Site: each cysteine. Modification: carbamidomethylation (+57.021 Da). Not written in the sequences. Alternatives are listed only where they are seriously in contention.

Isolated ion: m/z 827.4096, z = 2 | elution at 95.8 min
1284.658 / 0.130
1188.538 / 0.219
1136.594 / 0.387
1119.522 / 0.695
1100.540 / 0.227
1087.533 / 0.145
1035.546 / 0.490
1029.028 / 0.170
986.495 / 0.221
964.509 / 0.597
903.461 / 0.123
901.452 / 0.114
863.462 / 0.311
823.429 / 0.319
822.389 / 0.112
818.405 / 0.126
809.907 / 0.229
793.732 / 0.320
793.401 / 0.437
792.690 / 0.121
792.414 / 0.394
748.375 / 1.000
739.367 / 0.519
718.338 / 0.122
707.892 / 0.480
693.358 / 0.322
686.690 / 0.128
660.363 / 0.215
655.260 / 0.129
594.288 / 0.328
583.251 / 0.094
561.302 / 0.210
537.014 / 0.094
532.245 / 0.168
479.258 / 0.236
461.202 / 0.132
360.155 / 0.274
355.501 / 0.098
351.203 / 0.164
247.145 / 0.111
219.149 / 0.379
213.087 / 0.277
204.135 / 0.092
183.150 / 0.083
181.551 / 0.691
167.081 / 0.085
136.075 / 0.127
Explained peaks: no ion series assigned
Best match: unidentified
Measured neutral mass: 1652.805 Da

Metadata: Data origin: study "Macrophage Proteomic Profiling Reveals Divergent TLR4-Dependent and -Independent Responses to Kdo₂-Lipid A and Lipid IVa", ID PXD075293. The sample was prepared from Mus musculus. Sample conditions: strain: immortalized bone-marrow-derived macrophages (iBMDM); material: cells; genotype: wild type; treatment: Pam3CSK4 priming then transfected Kdo2-lipid A (double stimulation); time: 6 h priming then 24 h transfection. Proteolytic enzyme: trypsin. The fragmentation method was HCD, and the measurements were made on LTQ Orbitrap Elite.